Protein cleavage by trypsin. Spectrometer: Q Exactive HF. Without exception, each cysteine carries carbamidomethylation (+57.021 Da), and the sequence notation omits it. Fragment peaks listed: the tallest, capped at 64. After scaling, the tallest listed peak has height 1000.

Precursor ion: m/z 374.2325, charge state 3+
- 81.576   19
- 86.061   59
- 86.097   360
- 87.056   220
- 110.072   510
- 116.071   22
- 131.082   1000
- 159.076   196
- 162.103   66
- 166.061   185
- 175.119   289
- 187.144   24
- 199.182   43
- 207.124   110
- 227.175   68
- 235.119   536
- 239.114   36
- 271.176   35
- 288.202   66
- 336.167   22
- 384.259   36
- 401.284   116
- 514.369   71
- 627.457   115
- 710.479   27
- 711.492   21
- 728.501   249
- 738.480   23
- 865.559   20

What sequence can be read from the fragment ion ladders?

Precursor m/z 374.2325 at 3+ works out to 1119.676 Da neutral mass.

y series from the C-terminal end, starting value H2O + H+ (19.018):
y1 175.119: +156.101 = R
y2 288.202: +113.083 = L/I
y3 401.284: +113.082 = L/I
y4 514.369: +113.085 = L/I
y5 627.457: +113.088 = L/I
y6 728.501: +101.044 = T
y7 865.559: +137.058 = H
From the final y ion to the full peptide (MH+): 255.12 = a gap (residues unknown)

These steps get as far as [255.12]HTLLLLR, leaving the gaps open. Mass does not tell L from I, so L stands for either.

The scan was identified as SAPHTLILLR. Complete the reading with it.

SAP weighs 255.122, for the gap of 255.12.
Whole peptide: calculated 1119.676 Da, measured 1119.676.

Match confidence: 0.99
Annotated peaks: 86.097 -> L/I immonium | 110.072 -> H immonium | 131.082 -> a2 | 159.076 -> b2 | 175.119 -> y1 | 207.124 -> internal PH-28 | 227.175 -> internal LI | 235.119 -> internal PH | 239.114 -> internal HT | 271.176 -> y2-17 | 288.202 -> y2 | 336.167 -> internal PHT | 384.259 -> y3-17 | 401.284 -> y3 | 514.369 -> y4 | 627.457 -> y5 | 728.501 -> y6 | 865.559 -> y7